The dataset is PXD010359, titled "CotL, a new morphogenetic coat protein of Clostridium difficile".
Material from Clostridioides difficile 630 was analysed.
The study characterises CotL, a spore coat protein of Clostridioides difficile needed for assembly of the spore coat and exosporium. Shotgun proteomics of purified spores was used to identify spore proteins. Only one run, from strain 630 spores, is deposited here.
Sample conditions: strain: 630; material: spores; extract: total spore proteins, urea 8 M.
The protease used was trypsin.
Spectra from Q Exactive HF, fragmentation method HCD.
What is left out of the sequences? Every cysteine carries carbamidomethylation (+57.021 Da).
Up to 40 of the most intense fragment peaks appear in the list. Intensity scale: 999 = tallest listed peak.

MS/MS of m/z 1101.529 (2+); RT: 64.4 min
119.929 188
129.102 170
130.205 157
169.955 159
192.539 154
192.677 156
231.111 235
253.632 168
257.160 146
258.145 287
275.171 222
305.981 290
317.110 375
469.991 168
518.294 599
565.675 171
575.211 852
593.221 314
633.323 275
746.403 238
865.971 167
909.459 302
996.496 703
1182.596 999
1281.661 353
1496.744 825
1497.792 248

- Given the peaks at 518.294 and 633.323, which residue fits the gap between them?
  That is a gap of 115.029, so it matches aspartate (D) (residue mass 115.027).

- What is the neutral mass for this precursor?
  Multiplying (m/z − 1.00728) by 2 gives a neutral mass of 2201.043 Da.

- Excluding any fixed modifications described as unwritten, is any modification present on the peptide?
  No, none to report.

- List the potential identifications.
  {"EFSNDISQVSVSYLDKDQK": "very strong, 99%"}

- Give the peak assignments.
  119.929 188 unknown
129.102 170 y1-H2O
130.205 157 unknown
169.955 159 unknown
192.539 154 unknown
192.677 156 unknown
231.111 235 unknown
253.632 168 unknown
257.160 146 y2-H2O
258.145 287 y2-NH3
275.171 222 y2
305.981 290 unknown
317.110 375 internal-SND
469.991 168 unknown
518.294 599 y4
565.675 171 unknown
575.211 852 b5-H2O
593.221 314 b5
633.323 275 y5
746.403 238 y6
865.971 167 unknown
909.459 302 y7
996.496 703 y8
1182.596 999 y10
1281.661 353 y11
1496.744 825 y13
1497.792 248 unknown

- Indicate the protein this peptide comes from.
  Regulatory protease, U62 family (CD630_28670, Q183V5), residues 134 to 152.

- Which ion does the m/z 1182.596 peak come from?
  It is y10 at m/z 1182.596: the last 10 residues (SVSYLDKDQK), charge 1+.

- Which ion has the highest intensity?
  For m/z 1182.596, the assignment is y10: the last 10 residues (SVSYLDKDQK), charge 1+.

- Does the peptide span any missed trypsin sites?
  Yes: after K16 (1 in all).